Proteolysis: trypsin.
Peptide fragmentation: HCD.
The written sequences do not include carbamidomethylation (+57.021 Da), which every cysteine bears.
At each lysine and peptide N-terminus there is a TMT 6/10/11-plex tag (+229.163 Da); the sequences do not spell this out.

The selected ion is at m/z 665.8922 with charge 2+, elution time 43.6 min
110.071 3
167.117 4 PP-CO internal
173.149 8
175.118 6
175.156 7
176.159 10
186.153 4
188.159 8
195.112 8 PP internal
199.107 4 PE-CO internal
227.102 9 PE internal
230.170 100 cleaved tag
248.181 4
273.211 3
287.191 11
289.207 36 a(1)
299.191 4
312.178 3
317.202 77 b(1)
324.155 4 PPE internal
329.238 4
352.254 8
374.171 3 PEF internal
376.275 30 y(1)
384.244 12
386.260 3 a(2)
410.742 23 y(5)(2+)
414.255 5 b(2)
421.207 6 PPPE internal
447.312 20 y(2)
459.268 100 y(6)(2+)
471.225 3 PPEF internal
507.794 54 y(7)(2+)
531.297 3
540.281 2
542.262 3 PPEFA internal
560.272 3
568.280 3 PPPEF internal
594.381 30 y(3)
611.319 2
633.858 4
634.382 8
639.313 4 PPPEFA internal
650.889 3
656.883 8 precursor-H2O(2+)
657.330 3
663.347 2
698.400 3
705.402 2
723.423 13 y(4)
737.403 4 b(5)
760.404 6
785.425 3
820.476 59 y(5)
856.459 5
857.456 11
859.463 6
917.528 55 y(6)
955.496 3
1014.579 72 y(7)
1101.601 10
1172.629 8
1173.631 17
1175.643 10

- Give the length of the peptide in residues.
  8 residues.

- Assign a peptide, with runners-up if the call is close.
  SPPPEFAK, 99%

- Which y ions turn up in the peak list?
  y1, y2, y3, y4, y5, y6 and y7.

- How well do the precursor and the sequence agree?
  Against the calculated m/z of 665.8922, the error is 0.0 ppm.

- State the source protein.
  Importin subunit alpha-5 (KPNA1, P52294, Homo sapiens), residues 244 to 251; number of other genes with the same peptide: 1.

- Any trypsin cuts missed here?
  None present.